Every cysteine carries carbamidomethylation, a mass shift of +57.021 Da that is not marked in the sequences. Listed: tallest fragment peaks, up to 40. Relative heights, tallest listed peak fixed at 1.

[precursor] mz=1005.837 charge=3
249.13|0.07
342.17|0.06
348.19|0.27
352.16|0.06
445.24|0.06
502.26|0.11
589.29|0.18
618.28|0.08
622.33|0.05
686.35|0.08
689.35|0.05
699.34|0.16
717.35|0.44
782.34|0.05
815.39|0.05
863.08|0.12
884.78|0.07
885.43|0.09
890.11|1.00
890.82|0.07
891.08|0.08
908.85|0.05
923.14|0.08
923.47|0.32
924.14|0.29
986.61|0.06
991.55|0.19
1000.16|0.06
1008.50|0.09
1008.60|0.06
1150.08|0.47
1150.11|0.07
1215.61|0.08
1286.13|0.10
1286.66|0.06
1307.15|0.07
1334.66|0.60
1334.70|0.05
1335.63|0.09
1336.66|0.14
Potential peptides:
#1 TFVPGSQPGEFTLGNIQNHPGLTSYVVR, highly likely
Mods: none
Elemental formula: C136H207N37O41
Calculated monoisotopic mass: 3014.5250 Da
Share of listed intensity explained: 55%
Bond coverage: 7 of 27
Order not fixed by the main ion series: T1-F2, P8-H19, P20-R28
Fragment assignments:
* 249.13 = b2
* 348.19 = b3
* 445.24 = b4
* 502.26 = b5
* 589.29 = b6
* 699.34 = b7-H2O
* 717.35 = b7
* 890.11 = y25(3+)
* 923.14 = y26(3+)
* 991.55 = y9
* 1000.16 = prec-NH3(3+)
* 1150.11 = y21(2+)
* 1286.13 = y24(2+)
* 1334.66 = y25(2+)

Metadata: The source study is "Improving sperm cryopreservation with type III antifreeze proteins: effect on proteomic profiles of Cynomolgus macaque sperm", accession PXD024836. Conditions of this sample: organism: Macaca fascicularis; material: sperm. Proteins were subjected to digestion with trypsin. The measurements were made on timsTOF Pro.